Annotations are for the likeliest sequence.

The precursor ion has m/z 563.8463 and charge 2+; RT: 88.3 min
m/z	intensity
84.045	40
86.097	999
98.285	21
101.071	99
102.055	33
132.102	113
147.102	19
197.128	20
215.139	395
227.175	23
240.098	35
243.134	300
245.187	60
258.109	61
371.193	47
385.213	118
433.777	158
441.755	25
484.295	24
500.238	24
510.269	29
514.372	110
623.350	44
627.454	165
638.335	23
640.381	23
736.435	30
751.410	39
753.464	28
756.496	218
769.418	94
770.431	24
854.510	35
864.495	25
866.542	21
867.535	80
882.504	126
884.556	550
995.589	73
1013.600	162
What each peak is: {"132.102": "y(1)+ +L", "245.187": "y(2)+ +L", "514.372": "y(4)+ +RI", "627.454": "y(5)+ +I", "756.496": "y(6)+ +E", "884.556": "y(7)+ +Q", "1013.600": "y(8)+ +E", "243.134": "b(2)+ +IE", "371.193": "b(3)+ +Q", "500.238": "b(4)+ +E", "769.418": "b(6)+ +IR", "385.213": "b(6)++", "882.504": "b(7)+ +I", "441.755": "b(7)++", "995.589": "b(8)+ +L", "227.175": "y(2)-H2O+", "866.542": "y(7)-H2O+", "867.535": "y(7)-NH3+", "433.777": "y(7)-H2O++", "751.410": "b(6)-H2O+", "864.495": "b(7)-H2O+", "215.139": "a(2)+", "854.510": "a(7)+", "240.098": "internal-EQ-H2O", "258.109": "internal-EQ", "84.045": "imm E-H2O", "86.097": "imm L/I", "101.071": "imm Q", "102.055": "imm E"}
Putative IDs: {"IEQEIRILL": 0.99}
Mods: none
Formula: C51H91N13O15
Calculated monoisotopic mass: 1125.6758 Da
Cleavages seen: 8 of 8
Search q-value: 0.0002
Neutral mass: 1125.678 Da

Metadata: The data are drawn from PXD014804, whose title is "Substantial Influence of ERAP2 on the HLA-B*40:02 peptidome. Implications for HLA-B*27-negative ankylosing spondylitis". Sampled organism(s): Homo sapiens. Sample conditions: strain: HMy2.C1R transfected with HLA-B*40:02; material: B lymphoblastoid cells; extract: HLA class I-bound peptides (W6/32 immunoaffinity, acid elution). No protease was added before measurement. Instrument and fragmentation method: Q Exactive, HCD.